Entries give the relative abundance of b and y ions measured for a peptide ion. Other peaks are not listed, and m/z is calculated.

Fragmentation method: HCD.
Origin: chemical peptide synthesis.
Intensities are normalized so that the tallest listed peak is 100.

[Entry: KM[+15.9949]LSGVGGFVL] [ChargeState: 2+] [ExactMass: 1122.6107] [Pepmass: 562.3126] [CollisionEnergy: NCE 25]
132.102 , 10 = y1;
231.170 , 22 = y2;
373.697 , 6 = b8^2+;
389.222 , 2 = b3;
447.231 , 22 = b9^2+;
476.254 , 2 = b4;
492.282 , 1 = y5;
496.765 , 14 = b10^2+;
632.344 , 9 = b6;
689.365 , 3 = b7;
735.404 , 1 = y8;
746.387 , 29 = b8;
893.455 , 100 = b9;
992.523 , 20 = b10

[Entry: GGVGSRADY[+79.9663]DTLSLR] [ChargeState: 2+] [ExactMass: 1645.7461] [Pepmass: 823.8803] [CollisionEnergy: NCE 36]
136.074 , 12 = imm. Y;
175.119 , 100 = y1;
288.203 , 16 = y2;
375.235 , 34 = y3;
488.319 , 9 = y4;
514.273 , 10 = b6;
589.367 , 94 = y5;
700.337 , 50 = b8;
766.859 , 11 = y13^2+;
947.423 , 32 = y7;
1058.394 , 38 = b10;
1133.487 , 32 = y9;
1159.442 , 8 = b11

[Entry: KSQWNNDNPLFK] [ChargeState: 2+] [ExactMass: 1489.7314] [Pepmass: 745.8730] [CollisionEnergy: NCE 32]
147.113 , 36 = y1;
216.134 , 9 = b2;
294.181 , 72 = y2;
344.193 , 13 = b3;
407.265 , 8 = y3;
437.196 , 3 = b7^2+;
494.218 , 18 = b8^2+;
504.318 , 56 = y4;
530.272 , 8 = b4;
542.744 , 10 = b9^2+;
618.361 , 21 = y5;
644.315 , 3 = b5;
733.388 , 8 = y6;
758.358 , 7 = b6;
847.431 , 11 = y7;
873.385 , 27 = b7;
961.474 , 28 = y8;
987.428 , 100 = b8;
1084.481 , 5 = b9;
1147.553 , 25 = y9;
1197.565 , 17 = b10;
1275.612 , 4 = y10;
1344.633 , 3 = b11;
1362.644 , 16 = y11

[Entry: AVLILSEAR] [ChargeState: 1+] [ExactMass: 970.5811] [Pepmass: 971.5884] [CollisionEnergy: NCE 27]
175.119 , 77 = y1;
246.156 , 100 = y2;
284.197 , 61 = b3;
375.199 , 6 = y3;
397.281 , 78 = b4;
462.231 , 11 = y4;
510.365 , 39 = b5;
575.315 , 14 = y5;
597.397 , 11 = b6;
726.440 , 12 = b7;
797.477 , 15 = b8

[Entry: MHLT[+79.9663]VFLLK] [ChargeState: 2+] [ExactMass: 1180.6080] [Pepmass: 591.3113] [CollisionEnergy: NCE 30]
147.113 , 51 = y1;
260.197 , 13 = y2;
269.107 , 100 = b2;
373.281 , 10 = y3;
382.191 , 28 = b3;
520.349 , 15 = y4;
525.791 , 41 = y8^2+;
619.418 , 18 = y5;
800.432 , 11 = y6;
809.342 , 21 = b6;
913.516 , 24 = y7;
922.426 , 14 = b7

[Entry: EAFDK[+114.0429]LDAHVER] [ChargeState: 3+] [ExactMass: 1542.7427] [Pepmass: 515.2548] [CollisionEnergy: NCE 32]
175.119 , 27 = y1;
201.087 , 24 = b2;
270.648 , 54 = y4^2+;
304.162 , 31 = y2;
306.167 , 100 = y5^2+;
363.680 , 37 = y6^2+;
403.230 , 83 = y3;
420.222 , 62 = y7^2+;
463.182 , 1 = b4;
540.289 , 51 = y4;
541.291 , 84 = y8^2+;
598.805 , 91 = y9^2+;
611.326 , 61 = y5;
672.339 , 59 = y10^2+;
707.857 , 10 = y11^2+;
726.353 , 97 = y6;
839.437 , 65 = y7;
1081.575 , 4 = y8;
1196.602 , 2 = y9

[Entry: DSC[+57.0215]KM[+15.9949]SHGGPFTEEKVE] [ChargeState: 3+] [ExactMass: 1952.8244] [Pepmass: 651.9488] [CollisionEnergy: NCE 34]
148.060 , 100 = y1;
203.066 , 11 = b2;
247.129 , 41 = y2;
363.097 , 7 = b3;
375.224 , 17 = y3;
431.663 , 7 = b7^2+;
460.173 , 8 = b8^2+;
488.684 , 18 = b9^2+;
489.743 , 8 = y8^2+;
504.266 , 9 = y4;
610.745 , 10 = b11^2+;
615.293 , 7 = y11^2+;
633.309 , 6 = y5;
658.810 , 6 = y12^2+;
661.269 , 11 = b12^2+;
725.259 , 4 = b6;
725.790 , 17 = b13^2+;
734.357 , 9 = y6;
790.311 , 21 = b14^2+;
796.375 , 3 = y14^2+;
854.359 , 7 = b15^2+;
862.318 , 5 = b7;
876.390 , 4 = y15^2+;
881.425 , 2 = y7;
976.361 , 6 = b9;
978.478 , 4 = y8;
1035.499 , 2 = y9;
1092.521 , 4 = y10

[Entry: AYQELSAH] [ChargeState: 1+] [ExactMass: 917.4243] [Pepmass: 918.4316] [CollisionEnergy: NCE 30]
156.077 , 96 = y1;
227.114 , 54 = y2;
235.108 , 17 = b2;
314.146 , 100 = y3;
363.166 , 49 = b3;
427.230 , 57 = y4;
492.209 , 81 = b4;
556.273 , 33 = y5;
605.293 , 28 = b5;
684.331 , 11 = y6;
692.325 , 20 = b6;
763.362 , 10 = b7;
847.394 , 5 = y7

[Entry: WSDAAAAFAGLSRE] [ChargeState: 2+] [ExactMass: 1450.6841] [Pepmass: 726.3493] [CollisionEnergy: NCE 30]
148.060 , 5 = y1;
274.119 , 15 = b2;
304.162 , 5 = y2;
389.146 , 32 = b3;
390.206 , 1 = y7^2+;
391.194 , 15 = y3;
460.183 , 16 = b4;
531.220 , 13 = b5;
561.299 , 46 = y5;
602.257 , 11 = b6;
632.336 , 54 = y6;
673.294 , 6 = b7;
779.405 , 75 = y7;
820.362 , 2 = b8;
850.442 , 88 = y8;
891.400 , 2 = b9;
921.479 , 100 = y9;
992.516 , 60 = y10;
1063.553 , 21 = y11;
1178.580 , 40 = y12;
1265.612 , 28 = y13

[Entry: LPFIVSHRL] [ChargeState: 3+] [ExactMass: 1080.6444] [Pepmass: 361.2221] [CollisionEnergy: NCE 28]
211.144 , 4 = b2;
213.135 , 4 = y3^2+;
256.651 , 5 = y4^2+;
288.203 , 6 = y2;
306.185 , 10 = y5^2+;
358.213 , 22 = b3;
362.727 , 11 = y6^2+;
425.262 , 17 = y3;
436.261 , 20 = y7^2+;
471.297 , 2 = b4;
484.787 , 15 = y8^2+;
512.294 , 66 = y4;
611.362 , 100 = y5;
724.446 , 52 = y6;
871.515 , 23 = y7

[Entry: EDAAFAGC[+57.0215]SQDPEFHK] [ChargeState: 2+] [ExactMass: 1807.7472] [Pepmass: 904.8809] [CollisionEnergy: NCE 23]
147.113 , 8 = y1;
284.172 , 26 = y2;
316.114 , 32 = b3;
387.151 , 35 = b4;
431.240 , 14 = y3;
534.219 , 34 = b5;
605.257 , 30 = b6;
638.275 , 18 = y11^2+;
657.336 , 98 = y5;
662.278 , 10 = b7;
711.809 , 63 = y12^2+;
747.328 , 33 = y13^2+;
772.362 , 21 = y6;
782.846 , 62 = y14^2+;
822.309 , 9 = b8;
831.828 , 9 = b15^2+;
840.360 , 23 = y15^2+;
900.421 , 13 = y7;
987.453 , 36 = y8;
1147.484 , 28 = y9;
1152.426 , 36 = b11;
1204.505 , 100 = y10;
1275.542 , 76 = y11;
1422.611 , 25 = y12